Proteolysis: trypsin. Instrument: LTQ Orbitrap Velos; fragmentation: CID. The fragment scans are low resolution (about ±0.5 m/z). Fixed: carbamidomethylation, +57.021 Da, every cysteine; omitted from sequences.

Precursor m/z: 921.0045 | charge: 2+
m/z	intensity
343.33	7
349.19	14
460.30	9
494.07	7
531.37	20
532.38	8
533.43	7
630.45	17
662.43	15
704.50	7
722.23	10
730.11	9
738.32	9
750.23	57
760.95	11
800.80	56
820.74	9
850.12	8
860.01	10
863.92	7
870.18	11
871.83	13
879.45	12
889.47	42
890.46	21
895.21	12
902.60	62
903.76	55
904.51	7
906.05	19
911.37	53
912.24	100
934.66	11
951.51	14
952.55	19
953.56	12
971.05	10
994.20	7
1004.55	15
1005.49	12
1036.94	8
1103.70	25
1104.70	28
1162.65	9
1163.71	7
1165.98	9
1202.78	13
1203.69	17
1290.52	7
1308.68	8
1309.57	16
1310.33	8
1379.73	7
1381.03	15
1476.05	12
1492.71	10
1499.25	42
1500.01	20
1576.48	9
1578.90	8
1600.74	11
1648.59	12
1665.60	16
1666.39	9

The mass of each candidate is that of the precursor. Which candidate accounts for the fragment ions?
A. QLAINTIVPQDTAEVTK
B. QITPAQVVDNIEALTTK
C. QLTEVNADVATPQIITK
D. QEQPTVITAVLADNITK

Answer: B, QITPAQVVDNIEALTTK.

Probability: 99%
Assigned peaks: p-H2O++ 912.24; y14++ 750.23; y15++ 800.80; y14+ 1499.25; y8+ 889.47; y10+ 1103.70; y8+ isotope 890.46; b9+ 952.55; y9+ 1004.55; y6+ 662.43; y3+ 349.19; y11+ 1202.78; y9+ isotope 1005.49; b9+ isotope 953.56; b9-H2O+ 934.66; b14+ 1492.71; b11-NH3+ 1162.65; b7+ 738.32; b12+ 1308.68; b11-NH3+ isotope 1163.71; b12-H2O+ 1290.52; b13+ 1379.73; b3+ 343.33